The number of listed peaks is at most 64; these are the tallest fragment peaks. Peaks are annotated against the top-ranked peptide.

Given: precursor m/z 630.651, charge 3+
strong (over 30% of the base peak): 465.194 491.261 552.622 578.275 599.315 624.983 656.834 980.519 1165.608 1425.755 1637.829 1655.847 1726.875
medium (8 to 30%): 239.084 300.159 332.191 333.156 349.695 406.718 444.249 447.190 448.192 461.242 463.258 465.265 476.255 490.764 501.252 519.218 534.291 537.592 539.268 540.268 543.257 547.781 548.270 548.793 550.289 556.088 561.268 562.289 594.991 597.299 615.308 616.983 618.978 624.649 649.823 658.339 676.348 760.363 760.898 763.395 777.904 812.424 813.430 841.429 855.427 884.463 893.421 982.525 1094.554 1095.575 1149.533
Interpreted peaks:
- 624.983: precursor-NH3^3
- 980.519: y9
- 1655.847: y15
- 656.834: y12^2
- 599.315: y5
- 1425.755: y13
- 552.622: y15^3
- 1637.829: y15-H2O
- 1165.608: y11
- 465.194: b4
- 1726.875: y16
- 578.275: b5
- 1094.554: y10
- 490.764: y9^2
- 777.904: y14^2
- 447.190: b4-H2O
- 461.242: internal-EIFA
- 893.421: b8-NH3
- 812.424: y7
- 406.718: y7^2
- 624.649: precursor-H2O^3
- 300.159: y5^2
- 444.249: y4-H2O
- 547.781: y10^2
- 539.268: y10-NH3^2
- 349.695: y6^2
- 855.427: y16-NH3^2
- 333.156: internal-FAN
- 550.289: a5
What it could be:
1. YATEIFANPANVHEVSK (99%)
Modified residues: none; Calculated monoisotopic mass: 1888.9319 Da; Matched intensity: 66%; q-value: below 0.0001; From protein: Nucleoid-associated protein (SAMN05444388_102499, A0A1M5JEX9); Position in protein: 75-91; Protein's organism: Flavobacterium johnsoniae

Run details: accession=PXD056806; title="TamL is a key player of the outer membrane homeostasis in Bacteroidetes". The sample originates from Flavobacterium johnsoniae. The sample: medium: CYE medium. The proteins had been digested by trypsin. Acquisition was done on timsTOF Pro.